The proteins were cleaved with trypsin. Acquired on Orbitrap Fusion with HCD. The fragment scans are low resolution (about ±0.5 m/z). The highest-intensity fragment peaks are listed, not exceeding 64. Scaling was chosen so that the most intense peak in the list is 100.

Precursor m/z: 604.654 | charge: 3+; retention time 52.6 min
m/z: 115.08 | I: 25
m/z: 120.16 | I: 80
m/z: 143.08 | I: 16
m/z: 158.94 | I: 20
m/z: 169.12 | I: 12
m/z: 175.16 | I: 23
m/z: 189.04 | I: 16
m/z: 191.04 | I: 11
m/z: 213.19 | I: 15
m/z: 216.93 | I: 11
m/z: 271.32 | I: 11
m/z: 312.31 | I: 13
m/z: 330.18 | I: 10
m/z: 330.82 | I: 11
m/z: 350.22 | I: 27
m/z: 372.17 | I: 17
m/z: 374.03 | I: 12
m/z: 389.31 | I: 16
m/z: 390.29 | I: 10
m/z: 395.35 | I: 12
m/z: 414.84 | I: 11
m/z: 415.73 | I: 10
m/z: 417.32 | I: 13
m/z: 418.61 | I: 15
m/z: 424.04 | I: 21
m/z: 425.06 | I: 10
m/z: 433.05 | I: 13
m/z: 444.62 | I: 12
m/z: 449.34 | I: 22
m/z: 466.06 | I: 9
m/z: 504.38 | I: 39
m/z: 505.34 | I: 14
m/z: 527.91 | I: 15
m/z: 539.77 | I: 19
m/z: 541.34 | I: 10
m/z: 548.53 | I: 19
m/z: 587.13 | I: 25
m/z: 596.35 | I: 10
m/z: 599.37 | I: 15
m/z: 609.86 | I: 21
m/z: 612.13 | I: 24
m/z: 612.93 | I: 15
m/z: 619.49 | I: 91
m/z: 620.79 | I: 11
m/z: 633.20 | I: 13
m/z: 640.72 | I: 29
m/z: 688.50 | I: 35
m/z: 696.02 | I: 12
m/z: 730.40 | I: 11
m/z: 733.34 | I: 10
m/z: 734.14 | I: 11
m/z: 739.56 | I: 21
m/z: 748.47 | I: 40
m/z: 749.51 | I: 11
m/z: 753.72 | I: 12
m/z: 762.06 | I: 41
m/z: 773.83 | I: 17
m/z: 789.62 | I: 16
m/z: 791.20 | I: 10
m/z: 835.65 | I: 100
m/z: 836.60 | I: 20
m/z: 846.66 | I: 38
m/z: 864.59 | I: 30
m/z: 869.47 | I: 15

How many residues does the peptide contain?
It has 17 residues.

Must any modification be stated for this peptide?
No, nothing to report.

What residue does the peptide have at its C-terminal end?
R, arginine.

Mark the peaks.
ion	m/z
y1	175.16
y3	389.31
y4	504.38
y5	619.49
y6	748.47
y7	835.65
y12++	633.20
b2	213.19
b3	350.22
b4	449.34
b5	548.53
b9	864.59
b9++	433.05
y6-H2O	730.40
b7-H2O	688.50
y4 iso1	505.34
y6 iso1	749.51
y7 iso1	836.60

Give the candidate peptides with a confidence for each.
IVHVVGTTGLSEDDLTR [very high, 99%]

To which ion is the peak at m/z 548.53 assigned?
m/z: 548.53 | Ion: b5 | Description: the first 5 residues (IVHVV), charge 1+

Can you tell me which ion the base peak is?
What appears at m/z 835.65 is y7, namely the last 7 residues (SEDDLTR), charge 1+.

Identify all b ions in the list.
b2, b3, b4, b5 and b9.

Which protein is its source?
4-hydroxy-tetrahydrodipicolinate reductase (dapB, A0A1S1P516), residues 92 to 108.